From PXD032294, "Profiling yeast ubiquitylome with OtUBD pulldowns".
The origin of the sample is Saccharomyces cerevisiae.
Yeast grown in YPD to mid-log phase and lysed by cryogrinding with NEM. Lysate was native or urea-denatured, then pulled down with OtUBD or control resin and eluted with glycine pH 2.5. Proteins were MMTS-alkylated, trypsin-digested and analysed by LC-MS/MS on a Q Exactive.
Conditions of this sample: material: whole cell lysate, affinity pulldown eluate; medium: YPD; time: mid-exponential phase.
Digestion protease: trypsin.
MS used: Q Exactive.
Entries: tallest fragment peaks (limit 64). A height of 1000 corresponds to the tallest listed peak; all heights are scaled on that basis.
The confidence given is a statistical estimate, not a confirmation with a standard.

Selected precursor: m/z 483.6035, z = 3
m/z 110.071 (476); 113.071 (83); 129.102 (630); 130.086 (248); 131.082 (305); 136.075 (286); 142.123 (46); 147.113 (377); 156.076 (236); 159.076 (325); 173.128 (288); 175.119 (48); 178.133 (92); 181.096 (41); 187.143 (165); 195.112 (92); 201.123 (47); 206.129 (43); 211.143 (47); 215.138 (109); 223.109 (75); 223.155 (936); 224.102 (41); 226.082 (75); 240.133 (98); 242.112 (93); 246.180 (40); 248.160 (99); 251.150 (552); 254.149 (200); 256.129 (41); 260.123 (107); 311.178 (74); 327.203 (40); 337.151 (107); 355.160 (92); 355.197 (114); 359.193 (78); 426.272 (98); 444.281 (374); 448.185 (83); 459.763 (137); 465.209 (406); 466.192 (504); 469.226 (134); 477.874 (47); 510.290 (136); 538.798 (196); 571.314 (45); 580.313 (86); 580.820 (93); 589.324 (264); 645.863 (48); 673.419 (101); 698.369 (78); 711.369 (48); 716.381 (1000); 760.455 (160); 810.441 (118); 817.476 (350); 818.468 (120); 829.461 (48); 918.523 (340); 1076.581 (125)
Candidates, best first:
1) ASLTGTTGSTKPTVK, 99%
PTMs: none; Formula: C61H109N17O23; Matched intensity: 42%; Protein match: Zinc-regulated protein 8 (ZRG8, P40021); Order not fixed by the main ion series: A1-S2, T10-K11, P12-T13
Matched peaks: 129.102 (y1-H2O+) | 130.086 (y1-NH3+) | 131.082 (a2+) | 147.113 (y1+) | 159.076 (b2+) | 242.112 (TGT-H2O internal) | 246.180 (y2+) | 254.149 (b3-H2O+) | 260.123 (TGT internal) | 327.203 (TKP internal) | 355.197 (b4-H2O+) | 359.193 (SLTG internal) | 426.272 (y4-H2O+) | 444.281 (y4+) | 459.763 (y9++) | 510.290 (y10++) | 538.798 (y11++) | 580.313 (y12-H2O++) | 580.820 (y12-H2O++ M+1) | 589.324 (y12++) | 645.863 (y13++) | 673.419 (y6+) | 760.455 (y7+) | 817.476 (y8+) | 918.523 (y9+) | 1076.581 (y11+)